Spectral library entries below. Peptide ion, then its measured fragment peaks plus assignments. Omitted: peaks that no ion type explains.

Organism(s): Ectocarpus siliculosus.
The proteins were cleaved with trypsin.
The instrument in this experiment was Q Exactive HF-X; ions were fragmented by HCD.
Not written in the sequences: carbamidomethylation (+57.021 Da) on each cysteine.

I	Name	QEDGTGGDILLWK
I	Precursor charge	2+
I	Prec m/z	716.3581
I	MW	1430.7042
n,m/z,rel. int.,assignment
1,101.071,47,a(1)
2,102.056,11,imm(E)
3,129.103,30,y(1)-18
4,130.087,18,y(1)-17
5,147.113,38,y(1)
6,159.092,34,imm(W)
7,230.114,21,a(2)
8,240.099,11,b(2)-18
9,241.081,22,b(2)-17
10,258.109,13,b(2)
11,333.192,55,y(2)
12,356.110,13,b(3)-17
13,446.283,19,y(3)
14,514.178,9,b(5)-17
15,559.367,13,y(4)
16,707.353,35,precursor-18^2
17,844.491,31,y(7)
18,855.349,10,b(9)-18
19,901.518,34,y(8)
20,968.427,14,b(10)-18
21,1002.569,9,y(9)
22,1059.580,100,y(10)
23,1081.521,14,b(11)-18
24,1174.618,12,y(11)
Match confidence: firm